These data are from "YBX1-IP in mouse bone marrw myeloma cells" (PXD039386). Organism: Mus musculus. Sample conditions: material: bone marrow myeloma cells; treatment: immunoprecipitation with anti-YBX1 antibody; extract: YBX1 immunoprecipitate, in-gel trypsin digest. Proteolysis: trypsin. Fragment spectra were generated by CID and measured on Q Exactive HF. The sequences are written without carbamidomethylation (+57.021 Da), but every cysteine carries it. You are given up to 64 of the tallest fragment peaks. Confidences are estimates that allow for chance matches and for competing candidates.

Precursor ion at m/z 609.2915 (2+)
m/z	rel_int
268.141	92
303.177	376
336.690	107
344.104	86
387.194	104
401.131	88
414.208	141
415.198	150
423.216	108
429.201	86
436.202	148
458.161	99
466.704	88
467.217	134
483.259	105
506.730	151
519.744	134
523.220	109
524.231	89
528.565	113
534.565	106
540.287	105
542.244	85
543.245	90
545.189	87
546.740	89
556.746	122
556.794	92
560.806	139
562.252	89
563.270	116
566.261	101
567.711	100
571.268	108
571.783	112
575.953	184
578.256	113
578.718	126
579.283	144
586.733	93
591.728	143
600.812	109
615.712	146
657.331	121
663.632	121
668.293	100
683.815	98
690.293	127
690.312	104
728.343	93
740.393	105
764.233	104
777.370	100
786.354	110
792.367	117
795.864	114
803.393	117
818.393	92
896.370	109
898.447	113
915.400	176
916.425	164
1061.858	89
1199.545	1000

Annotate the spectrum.
303.18 -> y(2); 690.31 -> y(5); 803.39 -> y(6); 415.20 -> b(3); 657.33 -> b(5); 786.35 -> b(6); 915.40 -> b(7); 414.21 -> y(3)-H2O; 543.25 -> y(4)-H2O; 268.14 -> b(2)-H2O; 387.19 -> a(3)

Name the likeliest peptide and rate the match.
1. REELEEEQR [firm, 98%]

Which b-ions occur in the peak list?
b3, b5, b6 and b7.